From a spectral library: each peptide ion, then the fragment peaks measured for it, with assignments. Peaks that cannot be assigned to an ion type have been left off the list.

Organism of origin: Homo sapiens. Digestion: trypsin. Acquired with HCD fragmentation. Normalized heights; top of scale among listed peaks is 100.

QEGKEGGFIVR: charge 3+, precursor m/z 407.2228
120.08 ... 59 "imm(F)"
175.12 ... 36 "y1+"
186.13 ... 17 "internal-GK"
194.14 ... 7 "y3++"
240.10 ... 7 "b2-H2O+"
241.08 ... 9 "b2-NH3+"
257.16 ... 7 "y2-NH3+"
267.67 ... 6 "y4++"
274.19 ... 79 "y2+"
277.63 ... 7 "b5-H2O++"
315.17 ... 5 "internal-EGK"
387.27 ... 89 "y3+"
401.22 ... 100 "precursor-H2O+++"
425.22 ... 6 "b4-H2O+"
426.20 ... 7 "b4-NH3+"
481.78 ... 17 "y9++"
534.34 ... 21 "y4+"
555.25 ... 9 "b5-NH3+"
591.37 ... 19 "y5+"
612.27 ... 7 "b6-NH3+"
648.39 ... 48 "y6+"
669.29 ... 15 "b7-NH3+"
759.42 ... 6 "y7-H2O+"
777.43 ... 35 "y7+"
816.36 ... 7 "b8-NH3+"
Assignment confidence: high, 99%

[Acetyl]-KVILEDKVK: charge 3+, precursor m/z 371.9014
102.06 ... 40 "imm(E)"
129.10 ... 66 "y1-H2O+"
130.09 ... 11 "y1-NH3+"
143.12 ... 27 "a1+"
147.11 ... 22 "y1+"
171.11 ... 56 "b1+"
242.19 ... 26 "a2+"
244.13 ... 24 "internal-DK"
245.15 ... 16 "y4++"
246.18 ... 22 "y2+"
252.17 ... 9 "b2-H2O+"
270.18 ... 38 "b2+"
300.67 ... 11 "y5-H2O++"
343.20 ... 13 "internal-DKV"
355.27 ... 10 "a3+"
365.26 ... 18 "b3-H2O+"
374.28 ... 18 "y3+"
383.27 ... 100 "b3+"
472.24 ... 17 "internal-EDKV"
479.32 ... 10 "b4-NH3+"
489.30 ... 44 "y4+"
496.35 ... 11 "b4+"
600.34 ... 28 "y5-H2O+"
618.35 ... 68 "y5+"
731.43 ... 43 "y6+"
Assignment confidence: high, 99%

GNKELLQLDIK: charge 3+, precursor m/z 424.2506
129.10 ... 23 "y1-H2O+"
130.09 ... 6 "y1-NH3+"
147.11 ... 27 "y1+"
172.07 ... 7 "b2+"
242.15 ... 10 "internal-LQ"
242.19 ... 6 "y2-H2O+"
260.20 ... 74 "y2+"
271.65 ... 9 "b5++"
283.14 ... 6 "b3-NH3+"
299.68 ... 12 "y5-H2O++"
300.17 ... 7 "b3+"
308.69 ... 9 "y5++"
328.19 ... 10 "b6++"
357.18 ... 9 "internal-QLD"
365.23 ... 7 "y6++"
371.23 ... 7 "internal-KEL"
375.23 ... 19 "y3+"
411.20 ... 8 "b4-H2O+"
429.21 ... 17 "b4+"
488.31 ... 81 "y4+"
514.30 ... 7 "a5+"
524.29 ... 14 "b5-H2O+"
525.27 ... 27 "b5-NH3+"
542.29 ... 86 "b5+"
550.34 ... 15 "y9++"
598.36 ... 19 "y5-H2O+"
599.34 ... 70 "y5-NH3+"
616.37 ... 100 "y5+"
638.35 ... 9 "b6-NH3+"
655.38 ... 27 "b6+"
729.45 ... 11 "y6+"
783.43 ... 6 "b7+"
Assignment confidence: high, 99%